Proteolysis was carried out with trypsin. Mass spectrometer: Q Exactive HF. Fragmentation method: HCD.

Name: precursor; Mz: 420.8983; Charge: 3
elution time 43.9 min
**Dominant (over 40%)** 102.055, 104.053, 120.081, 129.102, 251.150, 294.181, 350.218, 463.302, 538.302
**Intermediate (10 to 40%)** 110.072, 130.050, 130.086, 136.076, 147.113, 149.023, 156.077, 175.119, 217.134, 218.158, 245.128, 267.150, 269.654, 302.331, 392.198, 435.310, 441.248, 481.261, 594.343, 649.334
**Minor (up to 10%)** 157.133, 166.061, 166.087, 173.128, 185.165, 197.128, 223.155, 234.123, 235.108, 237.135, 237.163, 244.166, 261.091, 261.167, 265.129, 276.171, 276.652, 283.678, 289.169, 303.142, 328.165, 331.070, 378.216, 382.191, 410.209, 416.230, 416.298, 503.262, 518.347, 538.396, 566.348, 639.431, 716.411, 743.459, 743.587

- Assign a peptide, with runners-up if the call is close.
  1. LHVIMEPFFK 99%

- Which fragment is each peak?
  102.06,imm. E
104.05,imm. M
110.07,imm. H
120.08,imm. F
129.10,y1-H2O
130.09,y1-NH3
147.11,y1
217.13,PF-CO internal
223.16,a2
237.14,HV internal
245.13,PF internal
251.15,b2
261.09,ME internal
269.65,y4++
276.17,y2-H2O
294.18,y2
350.22,b3
392.20,PFF internal
435.31,a4
441.25,y3
463.30,b4
481.26,HVIM internal
538.30,y4
566.35,a5
594.34,b5
649.33,y5-H2O

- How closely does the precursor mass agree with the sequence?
  Theoretical m/z 420.8985; mass error -0.5 ppm.

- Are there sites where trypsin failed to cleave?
  No missed sites.